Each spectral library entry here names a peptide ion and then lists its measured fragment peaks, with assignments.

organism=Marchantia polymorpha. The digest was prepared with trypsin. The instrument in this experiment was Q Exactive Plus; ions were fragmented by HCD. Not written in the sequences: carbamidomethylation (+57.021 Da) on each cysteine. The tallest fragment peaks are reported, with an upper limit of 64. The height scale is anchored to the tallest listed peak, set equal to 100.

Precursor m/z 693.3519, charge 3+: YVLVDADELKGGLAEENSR
picco 100.940 int. 4
picco 100.996 int. 3
picco 102.055 int. 2 (imm E)
picco 103.605 int. 2
picco 104.053 int. 2
picco 120.081 int. 3
picco 129.102 int. 11
picco 136.076 int. 73 (imm Y)
picco 147.113 int. 3
picco 149.074 int. 3
picco 175.119 int. 5 (y1)
picco 185.165 int. 16 (int(VL-CO))
picco 187.071 int. 3 (int(DA))
picco 213.159 int. 9 (int(VL))
picco 235.144 int. 100 (a2)
picco 242.187 int. 2 (int(LK))
picco 245.077 int. 4 (int(DE))
picco 263.139 int. 59 (b2)
picco 292.078 int. 2
picco 302.097 int. 4 (int(DAD))
picco 316.113 int. 3 (int(ADE))
picco 328.186 int. 5 (int(LVD))
picco 331.201 int. 2
picco 341.218 int. 2
picco 358.162 int. 3 (int(DEL))
picco 376.227 int. 12 (b3)
picco 391.753 int. 2
picco 429.199 int. 2 (int(ADEL))
picco 431.140 int. 7 (int(DADE))
picco 456.275 int. 7
picco 505.234 int. 6 (y4)
picco 514.248 int. 3
picco 530.207 int. 3
picco 530.772 int. 7 (y10++)
picco 544.222 int. 6
picco 587.314 int. 5 (y11++)
picco 625.281 int. 2
picco 634.277 int. 6 (y5)
picco 635.849 int. 8
picco 642.831 int. 3 (y12-H2O++)
picco 643.292 int. 5
picco 651.835 int. 5 (y12++)
picco 657.312 int. 2
picco 676.302 int. 3
picco 684.369 int. 2
picco 684.855 int. 3
picco 705.316 int. 8 (y6)
picco 709.350 int. 5 (y13++)
picco 744.867 int. 18 (y14++)
picco 756.376 int. 2
picco 793.377 int. 2 (y15-H2O++)
picco 793.868 int. 2 (y15-NH3++)
picco 802.381 int. 42 (y15++)
picco 818.408 int. 2
picco 851.914 int. 31
picco 875.419 int. 8 (y8)
picco 899.445 int. 4 (y17-H2O++)
picco 908.457 int. 67 (y17++)
picco 932.441 int. 39 (y9)
picco 957.993 int. 5 (y18++)
picco 1060.536 int. 15 (y10)
picco 1095.581 int. 4
picco 1173.623 int. 6 (y11)
picco 1302.654 int. 2 (y12)
Match probability: 0.99

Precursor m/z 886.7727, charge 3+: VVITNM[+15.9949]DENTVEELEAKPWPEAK
picco 120.081 int. 6
picco 129.102 int. 15 (y1-H2O)
picco 147.113 int. 8 (y1)
picco 171.113 int. 7
picco 171.149 int. 70 (a2)
picco 185.165 int. 5 (int(VI-CO))
picco 187.144 int. 9 (int(IT-CO))
picco 199.144 int. 100 (b2)
picco 213.158 int. 4 (int(VI))
picco 215.139 int. 16 (int(IT))
picco 216.097 int. 8 (int(TN))
picco 218.150 int. 20 (y2)
picco 262.087 int. 5 (int(NM[+15.9949]))
picco 262.150 int. 5
picco 267.206 int. 6
picco 284.196 int. 8
picco 312.228 int. 17 (b3)
picco 329.182 int. 6 (y3-H2O)
picco 375.234 int. 6
picco 413.276 int. 7 (b4)
picco 444.246 int. 35 (y4)
picco 686.421 int. 21
picco 709.369 int. 4 (y6-H2O)
picco 711.331 int. 5
picco 713.865 int. 6 (y12++)
picco 727.377 int. 43 (y6)
picco 749.347 int. 11
picco 757.459 int. 12
picco 763.401 int. 5 (y13++)
picco 777.356 int. 9
picco 783.032 int. 10 (y20+++)
picco 813.928 int. 5 (y14++)
picco 815.050 int. 9
picco 820.723 int. 11 (y21+++)
picco 855.469 int. 11 (y7)
picco 870.549 int. 5
picco 870.942 int. 10 (y15++)
picco 871.427 int. 7
picco 877.879 int. 6
picco 926.509 int. 16 (y8)
picco 927.497 int. 6
picco 935.473 int. 12 (y16++)
picco 992.979 int. 21 (y17++)
picco 998.500 int. 9
picco 999.500 int. 14
picco 1055.555 int. 12 (y9)
picco 1066.502 int. 17 (y18++)
picco 1091.510 int. 6
picco 1115.508 int. 7 (b10-H2O)
picco 1123.519 int. 24 (y19++)
picco 1133.527 int. 5 (b10)
picco 1142.043 int. 13 (y20-CH4SO++)
picco 1165.033 int. 4 (y20-H2O++)
picco 1165.532 int. 9 (y20-NH3++)
picco 1168.641 int. 9 (y10)
picco 1174.040 int. 34 (y20++)
picco 1198.578 int. 6 (y21-CH4SO++)
picco 1222.054 int. 4
picco 1230.584 int. 15 (y21++)
picco 1231.563 int. 8
picco 1297.681 int. 8 (y11)
picco 1417.702 int. 6
picco 1426.718 int. 14 (y12)
picco 1525.784 int. 6 (y13)
Match probability: 0.99

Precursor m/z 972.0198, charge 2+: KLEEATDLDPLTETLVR
picco 101.107 int. 5 (a1)
picco 103.172 int. 5
picco 107.994 int. 5
picco 108.003 int. 19
picco 108.059 int. 6
picco 120.081 int. 8
picco 129.102 int. 32
picco 133.061 int. 6
picco 159.090 int. 7
picco 175.119 int. 19 (y1)
picco 200.139 int. 5
picco 233.164 int. 7
picco 242.185 int. 7 (b2)
picco 244.165 int. 10
picco 246.147 int. 5
picco 258.125 int. 13
picco 261.159 int. 8
picco 329.160 int. 20
picco 331.199 int. 6
picco 371.228 int. 10 (b3)
picco 488.317 int. 8 (y4)
picco 500.269 int. 9 (b4)
picco 571.307 int. 14 (b5)
picco 672.365 int. 7
picco 711.340 int. 12
picco 733.352 int. 5
picco 734.353 int. 6
picco 775.368 int. 5
picco 779.366 int. 7
picco 787.380 int. 21 (b7)
picco 847.428 int. 7
picco 848.898 int. 10
picco 878.436 int. 10
picco 879.438 int. 11
picco 900.468 int. 10 (b8)
picco 928.544 int. 100 (y8)
picco 962.473 int. 10
picco 963.013 int. 28 (precursor-H2O++)
picco 991.520 int. 7
picco 992.518 int. 8
picco 997.482 int. 5 (b9-H2O)
picco 1015.491 int. 44 (b9)
picco 1043.569 int. 31 (y9)
picco 1048.469 int. 6
picco 1049.473 int. 10
picco 1050.475 int. 13
picco 1120.563 int. 5
picco 1121.566 int. 10
picco 1156.654 int. 24 (y10)
picco 1163.558 int. 6
picco 1271.683 int. 21 (y11)
picco 1278.579 int. 9
picco 1279.590 int. 9
picco 1372.729 int. 26 (y12)
picco 1442.653 int. 5
picco 1443.762 int. 17 (y13)
picco 1497.677 int. 5
picco 1498.677 int. 9
picco 1499.668 int. 15
picco 1515.725 int. 7
picco 1572.815 int. 12 (y14)
picco 1613.769 int. 7
picco 1701.847 int. 11 (y15)
picco 1814.933 int. 7 (y16)
Match probability: 0.99

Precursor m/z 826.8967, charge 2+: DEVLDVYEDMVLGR
picco 101.072 int. 3
picco 109.156 int. 3
picco 109.163 int. 5
picco 120.081 int. 4
picco 129.102 int. 2
picco 130.085 int. 3
picco 132.951 int. 3
picco 136.075 int. 10 (imm Y)
picco 147.112 int. 4
picco 166.649 int. 2
picco 170.655 int. 2
picco 170.810 int. 3
picco 173.128 int. 2
picco 175.118 int. 8 (y1)
picco 183.148 int. 3
picco 185.165 int. 4
picco 197.129 int. 3
picco 200.139 int. 2
picco 217.081 int. 17 (a2)
picco 229.117 int. 5 (int(EV))
picco 232.140 int. 19 (y2)
picco 235.108 int. 3
picco 235.144 int. 2
picco 245.076 int. 100 (b2)
picco 246.985 int. 2
picco 262.841 int. 2
picco 266.582 int. 2
picco 316.149 int. 5 (a3)
picco 326.131 int. 3 (b3-H2O)
picco 328.186 int. 17 (int(VLD))
picco 344.144 int. 61 (b3)
picco 345.224 int. 11 (y3)
picco 348.767 int. 3
picco 349.055 int. 2
picco 425.193 int. 2
picco 427.257 int. 3 (int(VLDV))
picco 444.288 int. 6 (y4)
picco 457.227 int. 4 (b4)
picco 459.170 int. 3
picco 554.245 int. 3 (b5-H2O)
picco 572.256 int. 14 (b5)
picco 575.335 int. 16 (y5)
picco 646.364 int. 4
picco 671.319 int. 3 (b6)
picco 683.258 int. 3
picco 684.155 int. 3
picco 690.358 int. 11 (y6)
picco 695.359 int. 6
picco 819.401 int. 23 (y7)
picco 834.385 int. 4 (b7)
picco 902.635 int. 3
picco 982.462 int. 80 (y8)
picco 1068.421 int. 4
picco 1081.314 int. 3
picco 1081.531 int. 31 (y9)
picco 1196.558 int. 62 (y10)
picco 1197.546 int. 9
picco 1291.607 int. 3
picco 1309.353 int. 4
picco 1309.644 int. 41 (y11)
picco 1408.690 int. 6
Match probability: 0.99

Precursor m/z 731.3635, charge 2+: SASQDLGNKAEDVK
picco 100.087 int. 8
picco 102.055 int. 15 (imm E)
picco 104.053 int. 11
picco 120.081 int. 59
picco 129.102 int. 44 (y1-H2O)
picco 130.086 int. 18 (y1-NH3)
picco 131.081 int. 51 (a2)
picco 147.113 int. 60 (y1)
picco 159.076 int. 76 (b2)
picco 216.098 int. 15 (int(SQ))
picco 227.101 int. 10
picco 232.140 int. 11
picco 246.181 int. 100 (y2)
picco 262.118 int. 42
picco 263.117 int. 11
picco 288.118 int. 9
picco 289.161 int. 37
picco 317.159 int. 10
picco 331.123 int. 22 (int(SQD))
picco 356.154 int. 8 (b4-H2O)
picco 361.209 int. 13 (y3)
picco 404.186 int. 11
picco 471.178 int. 8 (b5-H2O)
picco 489.194 int. 16 (b5)
picco 490.248 int. 9 (y4)
picco 545.330 int. 12
picco 561.285 int. 16 (y5)
picco 600.307 int. 12
picco 608.796 int. 12
picco 615.274 int. 12
picco 635.295 int. 35
picco 635.631 int. 30
picco 643.244 int. 21
picco 643.812 int. 8 (y12-NH3++)
picco 652.327 int. 54 (y12++)
picco 656.261 int. 41
picco 672.300 int. 10
picco 672.638 int. 11
picco 687.847 int. 11 (y13++)
picco 689.373 int. 10
picco 692.296 int. 13
picco 699.311 int. 11
picco 714.305 int. 22
picco 722.360 int. 19 (precursor-H2O++)
picco 728.344 int. 10
picco 779.324 int. 14
picco 780.331 int. 18
picco 839.396 int. 16
picco 839.886 int. 8
picco 860.444 int. 49 (y8)
picco 866.360 int. 15
picco 867.363 int. 19
picco 903.908 int. 8
picco 952.437 int. 43
picco 973.528 int. 29 (y9)
picco 980.397 int. 13
picco 981.402 int. 17
picco 1051.403 int. 8
picco 1067.431 int. 16
picco 1068.437 int. 36
picco 1069.425 int. 10
picco 1088.555 int. 37 (y10)
picco 1199.500 int. 10
picco 1216.542 int. 60 (b12)
Match probability: 0.99